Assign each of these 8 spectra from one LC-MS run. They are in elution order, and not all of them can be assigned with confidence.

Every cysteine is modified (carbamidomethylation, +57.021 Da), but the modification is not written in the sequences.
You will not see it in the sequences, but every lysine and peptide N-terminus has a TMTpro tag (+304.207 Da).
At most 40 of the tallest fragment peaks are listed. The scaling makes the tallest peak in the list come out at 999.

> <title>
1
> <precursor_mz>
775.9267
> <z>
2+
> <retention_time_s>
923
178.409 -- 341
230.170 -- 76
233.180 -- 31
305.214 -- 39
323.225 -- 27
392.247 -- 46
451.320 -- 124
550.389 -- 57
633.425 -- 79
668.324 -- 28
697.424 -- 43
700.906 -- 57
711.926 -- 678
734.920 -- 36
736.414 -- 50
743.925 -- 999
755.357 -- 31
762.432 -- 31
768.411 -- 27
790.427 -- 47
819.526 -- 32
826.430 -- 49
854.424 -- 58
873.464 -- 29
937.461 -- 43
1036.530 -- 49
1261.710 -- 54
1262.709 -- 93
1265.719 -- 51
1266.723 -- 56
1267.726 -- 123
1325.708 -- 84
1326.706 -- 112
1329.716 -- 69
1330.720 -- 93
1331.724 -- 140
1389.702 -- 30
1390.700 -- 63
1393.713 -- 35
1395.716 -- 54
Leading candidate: SM[+15.9949]ESVM[+15.9949]VK (0.90)
Mass error: +3.1 ppm | Intensity explained: 41% | Neutral mass: 1549.839 Da
Interpreted peaks: 743.93 = precursor-CH4SO++, 451.32 = y1, 633.43 = y3-CH4SO, 854.42 = b5, 550.39 = y2, 1036.53 = b7-CH4SO, 826.43 = a5, 790.43 = b5-CH4SO, 392.25 = b1, 697.42 = y3, 937.46 = b6-CH4SO, 305.21 = cleaved tag, 819.53 = y5-CH4SO, 755.36 = b4, 668.32 = b3

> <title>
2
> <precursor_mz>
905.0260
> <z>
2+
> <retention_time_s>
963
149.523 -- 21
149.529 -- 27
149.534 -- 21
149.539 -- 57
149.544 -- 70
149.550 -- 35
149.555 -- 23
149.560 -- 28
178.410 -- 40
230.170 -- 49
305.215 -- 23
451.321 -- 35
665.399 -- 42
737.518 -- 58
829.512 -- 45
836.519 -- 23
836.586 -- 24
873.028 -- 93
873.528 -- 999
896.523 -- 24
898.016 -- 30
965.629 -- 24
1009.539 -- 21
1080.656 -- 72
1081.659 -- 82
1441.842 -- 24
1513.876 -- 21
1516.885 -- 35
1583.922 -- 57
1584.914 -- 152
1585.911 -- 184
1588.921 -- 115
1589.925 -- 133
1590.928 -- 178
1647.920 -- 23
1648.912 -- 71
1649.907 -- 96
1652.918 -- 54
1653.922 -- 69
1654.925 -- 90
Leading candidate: KVEDM[+15.9949]MK (0.55); or KVEDMM[+15.9949]K (0.35)
The site of the modification is ambiguous.
Neutral mass: 1808.037 Da
Interpreted peaks, taking the likeliest candidate: 873.03 = precursor-CH4SO++, 1081.66 = b4 M+1, 1080.66 = b4, 737.52 = b1, 665.40 = y3-CH4SO, 451.32 = y1, 836.59 = b2, 965.63 = b3, 305.22 = cleaved tag

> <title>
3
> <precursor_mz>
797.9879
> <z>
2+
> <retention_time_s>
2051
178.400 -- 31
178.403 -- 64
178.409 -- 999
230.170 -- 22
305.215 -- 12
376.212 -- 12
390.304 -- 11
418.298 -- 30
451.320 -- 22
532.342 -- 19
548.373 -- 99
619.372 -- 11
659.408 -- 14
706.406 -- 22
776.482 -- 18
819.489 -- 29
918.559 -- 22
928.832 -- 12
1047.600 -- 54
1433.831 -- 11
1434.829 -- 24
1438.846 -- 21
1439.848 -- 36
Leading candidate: LNSSIVEPK (0.99)
Mass error: +1.6 ppm | Intensity explained: 23% | Neutral mass: 1593.961 Da
Interpreted peaks: 548.37 = y2, 1047.60 = b7, 418.30 = b1, 819.49 = b5, 451.32 = y1, 918.56 = b6, 706.41 = b4, 532.34 = b2, 776.48 = y4, 659.41 = y3-H2O, 305.22 = cleaved tag, 390.30 = a1, 619.37 = b3

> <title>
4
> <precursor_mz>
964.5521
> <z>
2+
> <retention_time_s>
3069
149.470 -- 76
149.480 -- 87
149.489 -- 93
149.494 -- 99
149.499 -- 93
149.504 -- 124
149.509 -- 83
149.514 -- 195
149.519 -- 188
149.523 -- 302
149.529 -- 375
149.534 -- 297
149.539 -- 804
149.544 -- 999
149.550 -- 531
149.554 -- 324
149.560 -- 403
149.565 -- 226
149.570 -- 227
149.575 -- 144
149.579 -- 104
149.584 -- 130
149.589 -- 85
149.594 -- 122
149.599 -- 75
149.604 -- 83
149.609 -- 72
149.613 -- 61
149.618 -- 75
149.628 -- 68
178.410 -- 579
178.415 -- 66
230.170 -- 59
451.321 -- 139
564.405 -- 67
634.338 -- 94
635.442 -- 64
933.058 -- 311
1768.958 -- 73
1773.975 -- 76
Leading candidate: EEAISNM[+15.9949]VVALK (0.90)
Mass error: -2.5 ppm | Intensity explained: 5% | Neutral mass: 1927.090 Da
Interpreted peaks: 451.32 = y1, 634.34 = b3, 564.41 = y2, 635.44 = y3

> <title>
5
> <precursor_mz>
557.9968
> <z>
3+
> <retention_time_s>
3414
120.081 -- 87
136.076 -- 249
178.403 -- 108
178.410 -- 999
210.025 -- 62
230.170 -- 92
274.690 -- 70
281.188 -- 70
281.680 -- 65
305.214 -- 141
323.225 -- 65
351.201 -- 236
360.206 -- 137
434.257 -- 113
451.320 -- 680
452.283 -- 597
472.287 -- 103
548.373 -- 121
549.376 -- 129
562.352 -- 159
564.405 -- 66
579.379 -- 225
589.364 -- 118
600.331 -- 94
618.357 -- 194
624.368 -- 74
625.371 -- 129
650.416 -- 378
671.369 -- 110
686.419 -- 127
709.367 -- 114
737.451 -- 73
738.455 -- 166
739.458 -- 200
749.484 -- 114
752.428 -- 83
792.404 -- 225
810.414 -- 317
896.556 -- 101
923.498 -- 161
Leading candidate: FPCTLVAQK (0.99)
Mass error: +0.6 ppm | Intensity explained: 44% | Neutral mass: 1670.969 Da
Interpreted peaks: 451.32 = y1, 452.28 = b1, 650.42 = y3, 810.41 = b4, 792.40 = b4-H2O, 579.38 = y2, 923.50 = b5, 562.35 = y2-NH3, 305.21 = cleaved tag, 749.48 = y4, 709.37 = b3, 120.08 = imm(F), 281.68 = y2-NH3++

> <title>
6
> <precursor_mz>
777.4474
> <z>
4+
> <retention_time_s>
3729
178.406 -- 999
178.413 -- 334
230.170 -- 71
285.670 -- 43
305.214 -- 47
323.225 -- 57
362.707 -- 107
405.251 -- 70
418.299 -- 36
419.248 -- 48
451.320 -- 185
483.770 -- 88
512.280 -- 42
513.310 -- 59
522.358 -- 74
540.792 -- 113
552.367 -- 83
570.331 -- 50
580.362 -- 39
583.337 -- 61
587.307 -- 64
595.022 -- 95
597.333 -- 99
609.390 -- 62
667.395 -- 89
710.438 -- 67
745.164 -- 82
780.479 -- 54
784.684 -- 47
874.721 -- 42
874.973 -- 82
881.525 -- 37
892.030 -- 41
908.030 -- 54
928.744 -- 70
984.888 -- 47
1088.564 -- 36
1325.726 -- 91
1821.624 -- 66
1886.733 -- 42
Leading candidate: AHGPGLEGGLVGKPAEFTIDTK (0.99)
Mass error: -1.3 ppm | Intensity explained: 31% | Neutral mass: 3105.760 Da
Interpreted peaks: 451.32 = y1, 540.79 = b9++, 362.71 = b5++, 597.33 = b10++, 1325.73 = y9, 483.77 = b7++, 552.37 = y2, 513.31 = b2, 908.03 = y11++, 780.48 = y4, 570.33 = b3, 419.25 = b6++, 305.21 = cleaved tag, 285.67 = b3++, 512.28 = b8++, 881.53 = y5

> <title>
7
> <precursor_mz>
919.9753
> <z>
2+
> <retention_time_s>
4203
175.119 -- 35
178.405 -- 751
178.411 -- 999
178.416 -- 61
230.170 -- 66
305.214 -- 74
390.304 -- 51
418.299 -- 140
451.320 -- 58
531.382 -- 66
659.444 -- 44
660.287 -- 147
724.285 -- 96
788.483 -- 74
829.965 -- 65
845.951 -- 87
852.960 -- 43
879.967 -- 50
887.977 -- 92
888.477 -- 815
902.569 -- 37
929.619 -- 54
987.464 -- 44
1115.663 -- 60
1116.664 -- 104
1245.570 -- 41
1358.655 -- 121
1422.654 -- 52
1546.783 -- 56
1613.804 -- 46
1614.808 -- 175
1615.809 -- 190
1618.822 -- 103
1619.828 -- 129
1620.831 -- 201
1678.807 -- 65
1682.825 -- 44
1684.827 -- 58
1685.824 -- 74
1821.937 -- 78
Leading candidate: LLQEIVDQCM[+15.9949]NR (0.90)
Mass error: +0.5 ppm | Intensity explained: 17% | Neutral mass: 1837.936 Da
Interpreted peaks: 660.29 = y5-CH4SO, 418.30 = b1, 724.29 = y5, 887.98 = precursor-CH4SO++, 788.48 = b4, 305.21 = cleaved tag, 531.38 = b2, 1115.66 = b7, 390.30 = a1, 987.46 = y8-CH4SO, 659.44 = b3, 175.12 = y1

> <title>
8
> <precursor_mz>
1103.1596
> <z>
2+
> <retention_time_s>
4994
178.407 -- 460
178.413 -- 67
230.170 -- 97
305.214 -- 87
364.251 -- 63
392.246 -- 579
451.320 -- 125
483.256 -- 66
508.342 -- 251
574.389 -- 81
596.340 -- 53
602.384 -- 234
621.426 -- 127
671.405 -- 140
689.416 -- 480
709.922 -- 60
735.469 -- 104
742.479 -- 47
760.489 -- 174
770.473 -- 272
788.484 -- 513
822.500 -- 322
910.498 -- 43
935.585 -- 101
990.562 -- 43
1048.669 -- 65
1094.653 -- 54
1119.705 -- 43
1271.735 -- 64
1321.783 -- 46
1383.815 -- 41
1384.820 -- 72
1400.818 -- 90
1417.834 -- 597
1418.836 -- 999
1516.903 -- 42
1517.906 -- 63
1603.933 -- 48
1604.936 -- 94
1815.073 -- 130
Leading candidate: SPISVPGGSALISNLGK (0.99)
Mass error: +0.9 ppm | Intensity explained: 82% | Neutral mass: 2204.305 Da
Interpreted peaks: 1418.84 = y12 M+1, 1417.83 = y12, 392.25 = b1, 788.48 = b5, 689.42 = b4, 822.50 = y5, 770.47 = b5-H2O, 508.34 = y2, 602.38 = b3, 760.49 = a5, 671.41 = b4-H2O, 621.43 = y3, 451.32 = y1, 735.47 = y4, 935.59 = y6, 1400.82 = y12-NH3, 305.21 = cleaved tag, 574.39 = a3, 483.26 = internal-PGGSAL, 1048.67 = y7, 364.25 = a1, 1517.91 = y13 M+1, 1094.65 = precursor-NH3++, 1603.93 = y14, 1119.71 = y8, 1516.90 = y13, 1383.82 = b12

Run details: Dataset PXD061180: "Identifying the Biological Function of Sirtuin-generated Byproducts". The sample was taken from Homo sapiens. Experimental condition: strain: HCT116; material: cell lysate; extract: soluble fraction after 48-58 °C heat gradient; multiplexed treatments: water control, O-acetyl-ADP-ribose, ADP-ribose, nicotinamide, NAD, AMP (1 mM each). The protein sample was treated with trypsin for digestion. Fragment spectra were generated by HCD and measured on Orbitrap Fusion Lumos.